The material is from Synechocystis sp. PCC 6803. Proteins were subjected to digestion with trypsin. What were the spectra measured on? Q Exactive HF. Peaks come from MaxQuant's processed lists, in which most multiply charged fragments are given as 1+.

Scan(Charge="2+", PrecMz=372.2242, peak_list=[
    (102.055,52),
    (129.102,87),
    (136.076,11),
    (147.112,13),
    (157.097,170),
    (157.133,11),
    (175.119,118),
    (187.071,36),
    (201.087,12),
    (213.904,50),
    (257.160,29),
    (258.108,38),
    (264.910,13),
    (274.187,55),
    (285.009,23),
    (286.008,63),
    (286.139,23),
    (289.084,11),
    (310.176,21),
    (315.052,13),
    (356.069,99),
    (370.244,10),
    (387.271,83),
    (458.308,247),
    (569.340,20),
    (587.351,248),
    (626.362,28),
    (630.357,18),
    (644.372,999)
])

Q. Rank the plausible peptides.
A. VGEALVR
Chance of being right: 0.99
Alternatives: -

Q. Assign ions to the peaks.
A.
mz,ion
644.372,y6
587.351,y5
458.308,y4
157.097,b2
175.119,y1
129.102,a2
387.271,y3
274.187,y2
102.055,E immonium
258.108,int. GEA
187.071,int. GE
257.160,y2-NH3
626.362,y6-H2O
286.139,b3
201.087,int. EA
370.244,y3-NH3

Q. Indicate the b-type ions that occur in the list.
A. b2 and b3.

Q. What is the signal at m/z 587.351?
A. m/z 587.351: y5, the last 5 residues (EALVR), charge 1+.

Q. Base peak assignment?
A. m/z 644.372 is labelled y6, which refers to the last 6 residues (GEALVR), charge 1+.

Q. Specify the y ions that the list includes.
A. y1, y2, y3, y4, y5 and y6.